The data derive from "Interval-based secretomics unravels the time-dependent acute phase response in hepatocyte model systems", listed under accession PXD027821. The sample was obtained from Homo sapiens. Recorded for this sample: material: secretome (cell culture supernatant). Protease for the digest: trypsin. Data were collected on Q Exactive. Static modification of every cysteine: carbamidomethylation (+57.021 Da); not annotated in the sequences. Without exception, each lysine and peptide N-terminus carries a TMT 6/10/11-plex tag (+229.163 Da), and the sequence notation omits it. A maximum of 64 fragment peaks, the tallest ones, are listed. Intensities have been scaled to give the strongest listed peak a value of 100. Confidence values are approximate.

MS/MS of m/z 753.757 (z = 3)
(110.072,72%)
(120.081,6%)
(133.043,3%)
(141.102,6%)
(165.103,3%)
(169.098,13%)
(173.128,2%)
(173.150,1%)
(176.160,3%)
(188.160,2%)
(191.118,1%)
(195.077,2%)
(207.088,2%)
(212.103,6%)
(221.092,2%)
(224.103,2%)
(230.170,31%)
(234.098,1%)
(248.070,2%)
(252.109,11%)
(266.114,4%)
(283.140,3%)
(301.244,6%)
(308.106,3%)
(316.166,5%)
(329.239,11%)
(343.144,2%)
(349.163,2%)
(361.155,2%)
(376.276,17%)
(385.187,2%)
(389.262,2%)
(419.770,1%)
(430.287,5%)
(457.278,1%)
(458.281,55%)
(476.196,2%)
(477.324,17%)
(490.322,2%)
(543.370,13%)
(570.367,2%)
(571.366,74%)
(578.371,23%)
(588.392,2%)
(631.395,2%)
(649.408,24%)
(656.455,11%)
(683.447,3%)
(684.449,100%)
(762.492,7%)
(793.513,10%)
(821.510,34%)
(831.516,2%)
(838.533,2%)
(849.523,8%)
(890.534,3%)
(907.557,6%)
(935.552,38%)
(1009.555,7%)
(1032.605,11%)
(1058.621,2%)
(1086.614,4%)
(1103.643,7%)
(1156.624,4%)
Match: VELLHNPAFCSLATTK (99%)
Mods: only the fixed ones; Elemental formula: C96[13C]8H169N23[15N]2O28S; Calculated monoisotopic mass: 2258.2499 Da; Matched intensity: 93%; Bond coverage: 15 of 15; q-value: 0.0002; Protein: Complement C3 (C3, P01024); Organism: Homo sapiens; Observed mass: 2258.249 Da
Labelled peaks:
(110.072,72%) <imm(H)>
(120.081,6%) <imm(F)>
(133.043,3%) <imm(C(cam))>
(141.102,6%) <internal PA-CO>
(165.103,3%) <unknown>
(169.098,13%) <internal PA>
(173.128,2%) <unknown>
(173.150,1%) <unknown>
(176.160,3%) <unknown>
(188.160,2%) <unknown>
(191.118,1%) <unknown>
(195.077,2%) <unknown>
(207.088,2%) <unknown>
(212.103,6%) <internal NP>
(221.092,2%) <unknown>
(224.103,2%) <unknown>
(230.170,31%) <whole tag>
(234.098,1%) <unknown>
(248.070,2%) <internal CS>
(252.109,11%) <internal HN>
(266.114,4%) <unknown>
(283.140,3%) <internal NPA>
(301.244,6%) <a_1>
(308.106,3%) <internal FC>
(316.166,5%) <internal PAF>
(329.239,11%) <b_1>
(343.144,2%) <internal CSL-H2O>
(349.163,2%) <internal HNP>
(361.155,2%) <internal CSL>
(376.276,17%) <y_1>
(385.187,2%) <unknown>
(389.262,2%) <unknown>
(419.770,1%) <unknown>
(430.287,5%) <a_2>
(457.278,1%) <unknown>
(458.281,55%) <b_2>
(476.196,2%) <internal PAFC>
(477.324,17%) <y_2>
(490.322,2%) <unknown>
(543.370,13%) <a_3>
(570.367,2%) <unknown>
(571.366,74%) <b_3>
(578.371,23%) <y_3>
(588.392,2%) <unknown>
(631.395,2%) <y_4-H2O>
(649.408,24%) <y_4>
(656.455,11%) <a_4>
(683.447,3%) <unknown>
(684.449,100%) <b_4>
(762.492,7%) <y_5>
(793.513,10%) <a_5>
(821.510,34%) <b_5>
(831.516,2%) <y_6-H2O>
(838.533,2%) <unknown>
(849.523,8%) <y_6>
(890.534,3%) <unknown>
(907.557,6%) <a_6>
(935.552,38%) <b_6>
(1009.555,7%) <y_7>
(1032.605,11%) <b_7>
(1058.621,2%) <unknown>
(1086.614,4%) <b_8-NH3>
(1103.643,7%) <b_8>
(1156.624,4%) <y_8>